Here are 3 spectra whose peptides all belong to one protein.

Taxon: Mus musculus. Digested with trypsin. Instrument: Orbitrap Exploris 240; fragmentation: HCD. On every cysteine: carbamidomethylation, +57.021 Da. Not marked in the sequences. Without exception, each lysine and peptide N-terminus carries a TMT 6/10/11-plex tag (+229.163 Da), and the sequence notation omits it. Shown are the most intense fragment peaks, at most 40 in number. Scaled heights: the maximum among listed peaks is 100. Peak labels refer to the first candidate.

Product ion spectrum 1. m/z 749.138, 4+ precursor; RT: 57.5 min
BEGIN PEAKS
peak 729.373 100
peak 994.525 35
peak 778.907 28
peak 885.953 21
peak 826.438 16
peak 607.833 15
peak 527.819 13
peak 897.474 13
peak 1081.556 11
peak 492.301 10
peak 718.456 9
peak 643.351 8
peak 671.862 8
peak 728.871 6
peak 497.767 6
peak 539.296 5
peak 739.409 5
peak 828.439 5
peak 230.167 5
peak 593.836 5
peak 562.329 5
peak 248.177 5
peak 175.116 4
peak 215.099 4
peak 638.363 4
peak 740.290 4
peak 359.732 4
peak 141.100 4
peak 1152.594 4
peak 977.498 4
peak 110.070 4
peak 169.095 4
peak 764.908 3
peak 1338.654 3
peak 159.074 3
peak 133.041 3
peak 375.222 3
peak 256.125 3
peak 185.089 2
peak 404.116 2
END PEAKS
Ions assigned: 175.116 y(1) +R; 539.296 y(4) +NHL; 638.363 y(5) +V; 739.409 y(6) +T; 826.438 y(7) +S; 897.474 y(8) +A; 994.525 y(9) +P; 497.767 y(9) 2+; 1081.556 y(10) +S; 1152.594 y(11) +A; 1338.654 y(13) +DA; 718.456 b(2) +MK; 359.732 b(2) 2+; 492.301 b(5) 2+ +PPA; 527.819 b(6) 2+ +A; 607.833 b(7) 2+ +C; 643.351 b(8) 2+ +A; 671.862 b(9) 2+ +G; 729.373 b(10) 2+ +D; 778.907 b(11) 2+ +V; 828.439 b(12) 2+ +V; 885.953 b(13) 2+ +D; 977.498 y(9)-NH3; 141.100 int PA-CO; 159.074 int AS; 169.095 int PA; 185.089 int SP; 215.099 int DV; 256.125 int ASP; 404.116 int CAGD; 110.070 H immonium; 133.041 C(cam) immonium; 230.167 whole tag
ID: MKPPAACAGDVVDAASPASTVNHLR
Estimated probability: 0.99

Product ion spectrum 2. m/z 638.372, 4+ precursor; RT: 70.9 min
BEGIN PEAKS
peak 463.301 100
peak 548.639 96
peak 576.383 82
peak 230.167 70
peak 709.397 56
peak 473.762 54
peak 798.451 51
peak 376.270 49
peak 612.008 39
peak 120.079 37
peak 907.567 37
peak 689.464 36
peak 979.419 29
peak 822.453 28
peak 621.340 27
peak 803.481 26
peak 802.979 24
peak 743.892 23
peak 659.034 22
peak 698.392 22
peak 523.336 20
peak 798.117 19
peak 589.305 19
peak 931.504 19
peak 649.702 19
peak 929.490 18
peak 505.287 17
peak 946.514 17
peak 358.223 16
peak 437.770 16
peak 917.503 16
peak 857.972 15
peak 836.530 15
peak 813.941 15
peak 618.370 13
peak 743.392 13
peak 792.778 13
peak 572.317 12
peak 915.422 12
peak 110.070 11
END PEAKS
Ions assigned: 376.270 y(1) +K; 463.301 y(2) +S; 576.383 y(3) +L; 689.464 y(4) +L; 836.530 y(5) +F; 907.567 y(6) +A; 802.979 y(10) 2+; 358.223 b(1) +Q; 505.287 b(2) +F; 618.370 b(3) +L; 946.514 b(6) +GRD; 473.762 b(6) 2+; 822.453 b(10) 2+; 548.639 b(10) 3+; 857.972 b(11) 2+ +A; 572.317 b(11) 3+; 931.504 b(12) 2+ +F; 621.340 b(12) 3+; 659.034 b(13) 3+ +L; 929.490 b(6)-NH3; 813.941 b(10)-NH3 2+; 698.392 int DPKQ; 120.079 F immonium; 230.167 whole tag; 803.481 y(10) 2+ isotope
ID: QFLGRDPKQDAFLLSK
Estimated probability: 0.98

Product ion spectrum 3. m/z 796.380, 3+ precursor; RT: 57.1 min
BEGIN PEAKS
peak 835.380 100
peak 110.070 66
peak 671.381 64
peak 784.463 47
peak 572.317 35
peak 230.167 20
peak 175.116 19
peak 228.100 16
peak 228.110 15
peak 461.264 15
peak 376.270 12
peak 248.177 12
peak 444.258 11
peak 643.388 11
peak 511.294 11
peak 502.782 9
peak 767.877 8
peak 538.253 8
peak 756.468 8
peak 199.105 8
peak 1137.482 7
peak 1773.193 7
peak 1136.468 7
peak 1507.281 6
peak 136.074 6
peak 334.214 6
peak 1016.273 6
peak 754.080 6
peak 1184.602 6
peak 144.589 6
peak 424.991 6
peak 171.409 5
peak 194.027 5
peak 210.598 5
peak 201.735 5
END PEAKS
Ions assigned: 175.116 y(1) +R; 538.253 y(4) +EYA; 835.380 y(7) +PAE; 1136.468 y(10) +DAD; 444.258 b(2) +VD; 572.317 b(3) +Q; 671.381 b(4) +V; 784.463 b(5) +L; 461.264 b(6) 2+ +H; 502.782 b(7)-H2O 2+; 767.877 b(12)-H2O 2+; 643.388 a(4); 756.468 a(5); 110.070 H immonium; 136.074 Y immonium; 230.167 whole tag
ID: VDQVLHTQTDADPAEEYAR
Estimated probability: 0.99

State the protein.
Thimet oligopeptidase (Thop1, Q8C1A5).

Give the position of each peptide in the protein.
MKPPAACAGDVVDAASPASTVNHLR (1-25), VDQVLHTQTDADPAEEYAR (560-578), QFLGRDPKQDAFLLSK (660-675).

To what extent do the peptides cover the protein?
60 of 687 residues, which is 9%.